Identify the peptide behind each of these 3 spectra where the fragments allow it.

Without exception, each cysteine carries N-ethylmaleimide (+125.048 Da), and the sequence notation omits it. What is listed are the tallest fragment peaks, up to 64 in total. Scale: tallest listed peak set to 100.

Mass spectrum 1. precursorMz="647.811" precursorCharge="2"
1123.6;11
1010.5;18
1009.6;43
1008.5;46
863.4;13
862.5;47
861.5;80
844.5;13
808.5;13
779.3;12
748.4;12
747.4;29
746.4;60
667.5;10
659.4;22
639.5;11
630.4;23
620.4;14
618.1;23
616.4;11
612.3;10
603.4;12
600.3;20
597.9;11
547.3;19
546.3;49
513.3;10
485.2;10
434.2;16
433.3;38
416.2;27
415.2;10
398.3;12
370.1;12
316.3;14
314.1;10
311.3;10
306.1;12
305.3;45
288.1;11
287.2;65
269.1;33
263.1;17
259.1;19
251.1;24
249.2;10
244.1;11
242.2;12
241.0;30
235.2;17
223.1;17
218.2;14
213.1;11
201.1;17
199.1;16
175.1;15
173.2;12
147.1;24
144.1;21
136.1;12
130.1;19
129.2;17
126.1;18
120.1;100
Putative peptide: (+42.01)-EDFDSLLQSAK
Posterior probability: 0.80
Measured neutral mass: 1293.607 Da
What each peak is:
* 120.1 = immonium F
* 129.2 = y1-H2O
* 130.1 = y1-NH3
* 144.1 = a1
* 147.1 = y1
* 201.1 = y2-NH3
* 218.2 = y2
* 259.1 = a2
* 269.1 = b2-H2O
* 287.2 = b2
* 305.3 = y3
* 415.2 = y4-H2O
* 416.2 = b3-H2O
* 433.3 = y4
* 434.2 = b3
* 546.3 = y5
* 547.3 = y5 13C
* 659.4 = y6
* 746.4 = y7
* 747.4 = y7 13C
* 861.5 = y8
* 1008.5 = y9
* 1123.6 = y10

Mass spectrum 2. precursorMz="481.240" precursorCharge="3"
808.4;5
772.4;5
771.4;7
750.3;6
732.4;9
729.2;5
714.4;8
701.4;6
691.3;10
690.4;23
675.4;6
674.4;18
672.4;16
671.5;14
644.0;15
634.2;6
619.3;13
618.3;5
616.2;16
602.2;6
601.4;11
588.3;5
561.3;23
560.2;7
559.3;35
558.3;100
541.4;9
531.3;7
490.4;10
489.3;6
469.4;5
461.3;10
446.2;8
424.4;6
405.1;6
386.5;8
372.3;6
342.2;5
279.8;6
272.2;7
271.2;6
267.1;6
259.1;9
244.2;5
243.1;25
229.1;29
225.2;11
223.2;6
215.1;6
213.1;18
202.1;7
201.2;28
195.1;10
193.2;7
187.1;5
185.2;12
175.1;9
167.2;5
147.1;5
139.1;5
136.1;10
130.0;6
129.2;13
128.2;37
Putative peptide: (+42.01)-LGYEEHIPGQTR
Posterior probability: 0.80
Measured neutral mass: 1440.698 Da
What each peak is:
* 128.2 = a1
* 136.1 = immonium Y
* 175.1 = y1
* 185.2 = a2
* 195.1 = b2-H2O
* 213.1 = b2
* 259.1 = y2-NH3
* 461.3 = y4
* 469.4 = y8^2+
* 541.4 = y5-NH3
* 558.3 = y5
* 559.3 = y5 13C
* 644.0 = y11^2+
* 671.5 = y6
* 771.4 = b6
* 808.4 = y7

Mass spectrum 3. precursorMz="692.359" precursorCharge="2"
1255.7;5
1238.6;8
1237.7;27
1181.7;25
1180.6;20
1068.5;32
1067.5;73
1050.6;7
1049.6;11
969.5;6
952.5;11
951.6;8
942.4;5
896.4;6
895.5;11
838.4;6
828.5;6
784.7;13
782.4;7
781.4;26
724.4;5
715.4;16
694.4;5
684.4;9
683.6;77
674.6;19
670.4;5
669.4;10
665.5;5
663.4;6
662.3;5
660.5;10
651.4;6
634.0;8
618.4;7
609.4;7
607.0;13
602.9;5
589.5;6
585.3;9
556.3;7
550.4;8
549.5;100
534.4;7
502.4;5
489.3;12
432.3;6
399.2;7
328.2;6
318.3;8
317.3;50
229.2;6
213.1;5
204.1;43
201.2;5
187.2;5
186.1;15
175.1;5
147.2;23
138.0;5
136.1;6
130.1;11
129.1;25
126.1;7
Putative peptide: (+42.01)-EDLRLPEGDLGK
Posterior probability: 0.70
Measured neutral mass: 1382.703 Da
What each peak is:
* 129.1 = y1-H2O
* 147.2 = y1
* 186.1 = y2-H2O
* 204.1 = y2
* 317.3 = y3
* 432.3 = y4
* 489.3 = y5
* 549.5 = y10^2+
* 556.3 = b4
* 607.0 = y11^2+
* 618.4 = y6
* 651.4 = b5-H2O
* 669.4 = b5
* 670.4 = b5 13C
* 683.6 = parent-H2O^2+
* 715.4 = y7
* 828.5 = y8
* 895.5 = b7
* 896.4 = b7 13C
* 952.5 = b8
* 1049.6 = b9-H2O
* 1050.6 = b9-H2O 13C
* 1067.5 = b9
* 1068.5 = b9 13C
* 1180.6 = b10
* 1237.7 = b11
* 1238.6 = b11 13C

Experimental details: The study covers Homo sapiens and Mus musculus. Experimental condition: extract: in-gel tryptic digest. The digestion used trypsin. Acquired on Orbitrap Fusion Lumos with HCD. Fragment m/z values are accurate only to about 0.5.